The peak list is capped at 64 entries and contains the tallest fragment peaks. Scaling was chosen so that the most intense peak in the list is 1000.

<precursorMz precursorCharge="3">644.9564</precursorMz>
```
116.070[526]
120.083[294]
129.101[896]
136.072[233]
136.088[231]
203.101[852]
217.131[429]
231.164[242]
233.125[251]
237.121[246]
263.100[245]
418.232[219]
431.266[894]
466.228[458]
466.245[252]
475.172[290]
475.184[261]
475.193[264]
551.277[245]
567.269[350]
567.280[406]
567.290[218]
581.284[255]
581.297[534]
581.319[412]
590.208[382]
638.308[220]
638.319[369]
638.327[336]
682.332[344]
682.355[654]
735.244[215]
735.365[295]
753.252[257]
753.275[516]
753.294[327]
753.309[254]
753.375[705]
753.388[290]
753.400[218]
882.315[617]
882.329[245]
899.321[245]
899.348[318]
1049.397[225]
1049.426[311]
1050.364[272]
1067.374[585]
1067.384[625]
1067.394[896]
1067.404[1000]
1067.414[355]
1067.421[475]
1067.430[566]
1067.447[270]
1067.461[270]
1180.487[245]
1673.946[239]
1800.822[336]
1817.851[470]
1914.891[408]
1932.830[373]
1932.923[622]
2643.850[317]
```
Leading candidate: YPFDDDEQGLATYSKSP
P(correct): 99%
Mods: none; Theoretical neutral mass: 1931.8425 Da; Explained intensity: 31%; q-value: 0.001; Source protein: Carboxypeptidase D (CPD, O75976); Position in protein: 679-695; Protein's organism: Homo sapiens; Measured neutral mass: 1931.847 Da
Fragment matches:
y1	116.07
y2	203.10
y4	418.23
y5	581.30
y6	682.33
y7	753.38
b6	753.28
b7	882.32
b9	1067.39
b10	1180.49
y7-18	735.37
b9-18	1049.40
b9-17	1050.36
a2	233.13
internal YSKS	466.23
internal PFDD	475.18
internal PFDDD	590.21
imm. F	120.08

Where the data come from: The sample originates from Homo sapiens. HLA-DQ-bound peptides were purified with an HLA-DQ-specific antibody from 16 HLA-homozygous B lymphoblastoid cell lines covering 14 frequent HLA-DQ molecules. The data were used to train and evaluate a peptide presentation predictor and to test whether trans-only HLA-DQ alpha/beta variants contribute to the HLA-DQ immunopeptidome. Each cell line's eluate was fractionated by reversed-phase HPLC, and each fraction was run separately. Sample details: run type: fraction series; strain: IHW09090; material: HLA-homozygous B lymphoblastoid cells; medium: RPMI with 15% fetal bovine serum and sodium pyruvate; extract: HLA-DQ-bound peptides (SPVL3 antibody affinity eluate); fraction: RP-HPLC fraction 21. Protease: none. Data acquired on TripleTOF 5600.